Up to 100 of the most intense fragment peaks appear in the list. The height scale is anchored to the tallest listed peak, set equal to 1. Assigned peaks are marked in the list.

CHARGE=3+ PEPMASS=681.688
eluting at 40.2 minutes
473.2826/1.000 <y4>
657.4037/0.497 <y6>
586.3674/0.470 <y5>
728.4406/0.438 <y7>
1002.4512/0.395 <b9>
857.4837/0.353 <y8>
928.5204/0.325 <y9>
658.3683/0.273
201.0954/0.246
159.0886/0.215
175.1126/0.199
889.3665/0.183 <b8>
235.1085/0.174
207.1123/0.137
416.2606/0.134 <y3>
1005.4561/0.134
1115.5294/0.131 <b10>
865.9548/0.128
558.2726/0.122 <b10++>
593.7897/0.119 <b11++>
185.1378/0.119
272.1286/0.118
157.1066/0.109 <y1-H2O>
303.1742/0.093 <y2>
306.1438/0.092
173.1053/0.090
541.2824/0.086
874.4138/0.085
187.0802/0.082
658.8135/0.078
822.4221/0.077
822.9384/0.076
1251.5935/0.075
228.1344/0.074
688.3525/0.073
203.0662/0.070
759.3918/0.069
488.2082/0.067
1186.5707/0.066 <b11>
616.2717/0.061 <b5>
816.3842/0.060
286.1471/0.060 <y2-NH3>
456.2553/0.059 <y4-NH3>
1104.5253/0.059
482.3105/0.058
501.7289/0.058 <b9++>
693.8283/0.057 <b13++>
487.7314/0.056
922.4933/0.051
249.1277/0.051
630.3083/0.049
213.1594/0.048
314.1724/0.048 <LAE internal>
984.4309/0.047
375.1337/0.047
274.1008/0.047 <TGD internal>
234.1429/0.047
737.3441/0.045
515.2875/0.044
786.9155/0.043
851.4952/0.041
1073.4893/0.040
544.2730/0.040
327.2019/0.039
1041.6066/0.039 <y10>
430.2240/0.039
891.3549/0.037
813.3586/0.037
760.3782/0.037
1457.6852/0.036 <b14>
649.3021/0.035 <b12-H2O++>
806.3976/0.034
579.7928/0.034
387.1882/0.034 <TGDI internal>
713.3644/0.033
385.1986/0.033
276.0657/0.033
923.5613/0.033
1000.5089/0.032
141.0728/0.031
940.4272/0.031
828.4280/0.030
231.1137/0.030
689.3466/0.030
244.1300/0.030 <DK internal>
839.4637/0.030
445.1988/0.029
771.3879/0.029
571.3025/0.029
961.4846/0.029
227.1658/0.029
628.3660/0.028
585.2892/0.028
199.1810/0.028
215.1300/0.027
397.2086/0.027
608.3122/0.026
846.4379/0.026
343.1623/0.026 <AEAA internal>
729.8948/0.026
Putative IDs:
1. GEWDKTGDILAEAALGLQR	very high, 99%
Mods: none
Intensity explained: 52%
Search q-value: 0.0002
Observed mass: 2042.042 Da
Order not shown by the fragments: G1-K5, T6-D8, Q18-R19
Likely co-fragmented peptide: YAALC(+57.02)DVFVMDAFGTAHR, charge 3, m/z 681.98; its peaks: b2 235.1085, b3 306.1438, y5 541.2824, y6 688.3525, y7 759.3918, y8 874.4138, b8 940.4272, y9 1005.4561, y10 1104.5253, y11 1251.5935

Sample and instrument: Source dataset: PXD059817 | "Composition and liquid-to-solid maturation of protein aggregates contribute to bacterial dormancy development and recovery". Organism of origin: Escherichia coli. The study examines how protein aggregation, especially of energy-related proteins, drives ATP depletion and dormancy in Escherichia coli, and how aggregates mature from liquid-like condensates to solid aggregates during the transition from persister to viable-but-nonculturable state. Insoluble protein aggregates were isolated from cultures and analysed by proteomics; only one run is deposited. Conditions of this sample: material: cells; extract: insoluble protein aggregates (detergent-washed pellet). Proteolytic enzyme: trypsin. MS used: Q Exactive HF.